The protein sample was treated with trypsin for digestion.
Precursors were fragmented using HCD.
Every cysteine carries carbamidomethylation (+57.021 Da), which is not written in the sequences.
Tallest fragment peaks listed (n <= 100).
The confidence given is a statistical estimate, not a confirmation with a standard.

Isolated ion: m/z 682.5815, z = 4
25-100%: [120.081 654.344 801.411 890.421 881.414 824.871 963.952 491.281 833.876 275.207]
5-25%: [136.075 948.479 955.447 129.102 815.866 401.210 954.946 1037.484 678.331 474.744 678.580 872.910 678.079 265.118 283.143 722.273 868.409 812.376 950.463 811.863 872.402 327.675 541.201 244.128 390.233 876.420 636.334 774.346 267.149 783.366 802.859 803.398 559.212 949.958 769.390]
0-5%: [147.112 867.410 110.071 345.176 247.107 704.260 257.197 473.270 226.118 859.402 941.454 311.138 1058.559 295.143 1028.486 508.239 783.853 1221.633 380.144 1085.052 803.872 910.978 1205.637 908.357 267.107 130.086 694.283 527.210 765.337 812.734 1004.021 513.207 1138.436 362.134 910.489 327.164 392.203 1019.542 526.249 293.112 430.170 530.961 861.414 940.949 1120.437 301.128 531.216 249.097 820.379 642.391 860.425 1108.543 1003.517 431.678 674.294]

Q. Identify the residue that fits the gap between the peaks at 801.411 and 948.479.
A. Subtraction gives 147.068, which matches the residue mass of phenylalanine (F) (147.068).

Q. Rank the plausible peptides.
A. {"EYEHYWTELRGTTLFFYTDKK": "secure"}

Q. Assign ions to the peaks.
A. {"y1 +K": 147.112, "y2 +K": 275.207, "y3 +D": 390.233, "y4 +T": 491.281, "y5 +Y": 654.344, "y5++": 327.675, "y6 +F": 801.411, "y6++": 401.210, "y7 +F": 948.479, "y7++": 474.744, "y15++": 910.489, "y16++ +W": 1003.517, "y17++ +Y": 1085.052, "y18+++ +H": 769.390, "b2 +EY": 293.112, "b4 +EH": 559.212, "b5 +Y": 722.273, "b6 +W": 908.357, "b8 +TE": 1138.436, "b13++": 833.876, "b14++ +L": 890.421, "b15++ +F": 963.952, "b16++ +F": 1037.484, "y1-H2O": 129.102, "y1-NH3": 130.086, "y2-H2O": 257.197, "y4-H2O": 473.270, "y5-H2O": 636.334, "y6-H2O++": 392.203, "b4-H2O": 541.201, "b5-H2O": 704.260, "b8-H2O": 1120.437, "b12-H2O++": 774.346, "b13-H2O++": 824.871, "b14-H2O++": 881.414, "b15-H2O++": 954.946, "b15-NH3++": 955.447, "b16-H2O++": 1028.486, "a2": 265.118, "a4": 531.216, "a5": 694.283, "precursor-H2O++++": 678.079, "precursor-NH3++++": 678.331, "int DK": 244.128, "int EH-H2O": 249.097, "int EH": 267.107, "int FF-CO": 267.149, "int FY-CO": 283.143, "int FF": 295.143, "int HY": 301.128, "int FY": 311.138, "int TDK-H2O": 327.164, "int TDK": 345.176, "int YTD-H2O": 362.134, "int YTD": 380.144, "int YEH": 430.170, "int YTDK": 508.239, "int FYTD": 527.210, "H immonium": 110.071, "F immonium": 120.081, "Y immonium": 136.075, "precursor-NH3++++ iso1": 678.580, "y16++ iso1": 1004.021}

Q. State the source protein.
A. Signal-transducing adaptor protein 1 (STAP1, Q9ULZ2), residues 41 to 61.

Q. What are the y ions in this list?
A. y1, y2, y3, y4, y5, y6, y7, y15, y16, y17 and y18.

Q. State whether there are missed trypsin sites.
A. 2 in total, after R10 and K20.